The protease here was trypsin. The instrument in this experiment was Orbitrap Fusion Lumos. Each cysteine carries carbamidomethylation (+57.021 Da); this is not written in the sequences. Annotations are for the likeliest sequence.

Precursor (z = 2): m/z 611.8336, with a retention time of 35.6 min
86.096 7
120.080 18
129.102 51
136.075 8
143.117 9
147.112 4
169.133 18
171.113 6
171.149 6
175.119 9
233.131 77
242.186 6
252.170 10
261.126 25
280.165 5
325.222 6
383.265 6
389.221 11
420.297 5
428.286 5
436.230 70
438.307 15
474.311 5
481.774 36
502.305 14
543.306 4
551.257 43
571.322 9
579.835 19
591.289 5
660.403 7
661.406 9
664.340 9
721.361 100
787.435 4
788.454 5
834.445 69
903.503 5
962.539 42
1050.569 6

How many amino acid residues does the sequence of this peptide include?
The peptide is 11 residues long.

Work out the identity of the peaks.
175.119 → y1 +R
436.230 → y4 +GFG
551.257 → y5 +N[Deamidated]
664.340 → y6 +I
721.361 → y7 +G
834.445 → y8 +I
962.539 → y9 +K
481.774 → y9(2+)
261.126 → b2 +M[Oxidation]I
389.221 → b3 +K
502.305 → b4 +I
280.165 → b5(2+) +G
787.435 → b7 +IN[Deamidated]
325.222 → b3-CH4SO
438.307 → b4-CH4SO
233.131 → a2
474.311 → a4
579.835 → precursor-CH4SO(2+)
143.117 → internal IG-CO
171.113 → internal IG
242.186 → internal IK
86.096 → L/I immonium
120.080 → F immonium

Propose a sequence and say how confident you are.
M[Oxidation]IKIGIN[Deamidated]GFGR
Reliability: 0.99

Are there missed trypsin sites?
It contains 1, located after K3.

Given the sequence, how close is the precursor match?
The error is -1.1 ppm, given a calculated m/z of 611.8343.

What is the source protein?
Glyceraldehyde-3-phosphate dehydrogenase (gap, A0A0S3UIF6), residues 1 to 11 (other genes whose proteins hold it: 1).